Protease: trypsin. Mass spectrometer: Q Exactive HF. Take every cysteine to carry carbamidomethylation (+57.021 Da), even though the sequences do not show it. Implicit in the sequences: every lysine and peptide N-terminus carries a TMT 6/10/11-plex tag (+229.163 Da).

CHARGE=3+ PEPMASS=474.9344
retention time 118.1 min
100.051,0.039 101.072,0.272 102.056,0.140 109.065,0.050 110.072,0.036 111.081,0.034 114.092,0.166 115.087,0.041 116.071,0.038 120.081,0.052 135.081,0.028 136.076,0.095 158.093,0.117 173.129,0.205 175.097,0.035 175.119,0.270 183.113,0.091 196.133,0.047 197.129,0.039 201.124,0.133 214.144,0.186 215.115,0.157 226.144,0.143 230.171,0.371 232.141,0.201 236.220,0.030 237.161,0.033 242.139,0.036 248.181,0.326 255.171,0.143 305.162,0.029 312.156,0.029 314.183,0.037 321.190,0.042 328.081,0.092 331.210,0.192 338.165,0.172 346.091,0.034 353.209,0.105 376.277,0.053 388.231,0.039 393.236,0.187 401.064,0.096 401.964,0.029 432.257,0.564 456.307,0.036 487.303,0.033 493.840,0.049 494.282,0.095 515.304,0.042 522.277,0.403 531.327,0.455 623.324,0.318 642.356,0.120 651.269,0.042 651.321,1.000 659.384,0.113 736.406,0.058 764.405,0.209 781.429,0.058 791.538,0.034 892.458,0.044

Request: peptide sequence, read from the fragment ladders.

At charge 3+, a precursor m/z of 474.9344 gives a neutral mass of 1421.781 Da.

y ions in order from the C-terminus, measured from water plus a proton (19.018):
y1 175.119: +156.101 = R
y2 232.141: +57.022 = G
y3 331.210: +99.069 = V
y4 432.257: +101.047 = T
y5 531.327: +99.070 = V
y6 659.384: +128.057 = Q
Taking the last y ion from MH+ leaves 763.40 = a gap of unknown composition

We read the b series from the N-terminus, starting from a proton (1.007):
b1 393.236: +392.229 = Y with the terminal +229.16
b2 522.277: +129.041 = E
b3 651.321: +129.044 = E
b4 764.405: +113.084 = L/I
b5 892.458: +128.053 = Q

The peptide assignment is YEELQVTVGR, for which the calculated mass is 1421.772 Da. The mass differences alone cannot distinguish L from I.

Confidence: 99%
Peaks accounted for: y(1) 175.119; y(2) 232.141; y(3) 331.210; y(4) 432.257; y(5) 531.327; y(6) 659.384; b(1) 393.236; b(2) 522.277; b(3) 651.321; b(4) 764.405; b(5) 892.458; y(1)-NH3 158.093; y(2)-NH3 215.115; y(3)-NH3 314.183; y(6)-NH3 642.356; y(6)-H2O++ 321.190; a(2) 494.282; a(3) 623.324; a(4) 736.406; VT-CO internal 173.129; VT-H2O internal 183.113; VT internal 201.124; imm Q 101.072; imm E 102.056; imm Y 136.076; whole tag 230.171